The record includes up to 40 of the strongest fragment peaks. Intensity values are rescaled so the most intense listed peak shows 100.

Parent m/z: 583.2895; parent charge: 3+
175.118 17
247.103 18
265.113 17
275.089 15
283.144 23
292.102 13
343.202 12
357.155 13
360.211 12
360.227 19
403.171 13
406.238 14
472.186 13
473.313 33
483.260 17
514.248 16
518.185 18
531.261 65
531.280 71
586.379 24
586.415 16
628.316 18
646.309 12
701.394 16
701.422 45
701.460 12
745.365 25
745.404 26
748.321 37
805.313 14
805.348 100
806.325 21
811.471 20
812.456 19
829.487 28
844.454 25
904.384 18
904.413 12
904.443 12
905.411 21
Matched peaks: 805.35 [y7], 531.28 [y4], 748.32 [y6], 844.45 [b8], 628.32 [b6-H2O], 175.12 [y1], 514.25 [y4-NH3], 403.17 [y7^2+], 357.16 [int C[Carbamidomethyl]PV], 904.41 [y8], 646.31 [b6]
Assignment: YPANSIVVVGGC[Carbamidomethyl]PVC[Carbamidomethyl]R
Estimated probability: 0.90
Competing matches: none
Precursor error: -4.5 ppm
Matched intensity: 35%
Bond coverage: 6 of 15
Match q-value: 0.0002
Protein match: Membrane protein BRI3 (BRI3, O95415)
Location: 67-82

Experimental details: Taxon: Homo sapiens. Enzymatic digestion was performed using trypsin. Acquisition instrument: TripleTOF 5600.